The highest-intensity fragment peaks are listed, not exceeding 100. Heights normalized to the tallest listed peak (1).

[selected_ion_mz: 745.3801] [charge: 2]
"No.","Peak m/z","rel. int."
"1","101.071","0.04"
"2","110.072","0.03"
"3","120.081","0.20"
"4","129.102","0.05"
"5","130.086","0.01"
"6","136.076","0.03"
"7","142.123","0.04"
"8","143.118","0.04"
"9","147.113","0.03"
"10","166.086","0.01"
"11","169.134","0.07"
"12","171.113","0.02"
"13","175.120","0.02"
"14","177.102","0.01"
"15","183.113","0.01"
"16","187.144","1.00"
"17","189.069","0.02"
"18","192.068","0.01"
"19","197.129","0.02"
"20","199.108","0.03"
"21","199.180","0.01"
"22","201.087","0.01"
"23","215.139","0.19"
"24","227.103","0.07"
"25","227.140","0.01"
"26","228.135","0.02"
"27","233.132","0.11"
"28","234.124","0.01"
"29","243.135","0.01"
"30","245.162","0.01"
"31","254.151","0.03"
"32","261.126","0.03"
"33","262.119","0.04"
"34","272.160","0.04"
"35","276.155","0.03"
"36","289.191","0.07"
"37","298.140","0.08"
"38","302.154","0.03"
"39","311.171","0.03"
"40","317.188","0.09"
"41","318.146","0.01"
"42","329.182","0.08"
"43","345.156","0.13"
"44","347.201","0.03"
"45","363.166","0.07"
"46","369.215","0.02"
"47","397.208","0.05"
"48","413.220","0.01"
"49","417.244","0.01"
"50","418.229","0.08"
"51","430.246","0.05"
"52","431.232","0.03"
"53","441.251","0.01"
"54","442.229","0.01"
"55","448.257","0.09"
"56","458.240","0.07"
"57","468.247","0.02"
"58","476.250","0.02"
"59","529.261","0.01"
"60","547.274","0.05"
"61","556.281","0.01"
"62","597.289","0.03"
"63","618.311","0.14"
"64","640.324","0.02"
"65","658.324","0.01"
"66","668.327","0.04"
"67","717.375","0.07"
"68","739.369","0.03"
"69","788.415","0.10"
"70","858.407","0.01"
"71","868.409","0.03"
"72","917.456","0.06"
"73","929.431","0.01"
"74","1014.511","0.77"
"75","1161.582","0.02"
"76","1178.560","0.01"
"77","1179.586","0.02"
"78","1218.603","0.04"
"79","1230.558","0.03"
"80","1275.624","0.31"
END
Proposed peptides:
1) TIGGFPEAVAEAAEK (firm)
Modifications: none | Share of listed intensity explained: 75% | Bonds covered: 12 of 14 | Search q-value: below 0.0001 | Protein's organism: Bacillus subtilis
Matched peaks: immonium F = 120.081, y1-H2O = 129.102, y1-NH3 = 130.086, internal-IG-CO = 143.118, y1 = 147.113, internal-IG = 171.113, a2 = 187.144, b2-H2O = 197.129, internal-PE-CO = 199.108, internal-EA = 201.087, b2 = 215.139, internal-PE = 227.103, internal-IGG = 228.135, b3-H2O = 254.151, internal-GGF = 262.119, b3 = 272.160, y2 = 276.155, internal-PEA = 298.140, b4-H2O = 311.171, b4 = 329.182, internal-PEAV = 397.208, y4 = 418.229, a5 = 448.257, b5-H2O = 458.240, internal-PEAVA = 468.247, b5 = 476.250, y5-H2O = 529.261, y5 = 547.274, internal-PEAVAE = 597.289, y6 = 618.311, y7 = 717.375, y8 = 788.415, y9 = 917.456, y10 = 1014.511, y11 = 1161.582, y12 = 1218.603, y13 = 1275.624

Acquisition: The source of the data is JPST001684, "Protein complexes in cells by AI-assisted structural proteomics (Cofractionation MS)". The analysed material came from Bacillus subtilis subsp. subtilis str. 168. The sample: strain: 168. Protease for the digest: trypsin. MS instrument: Q Exactive.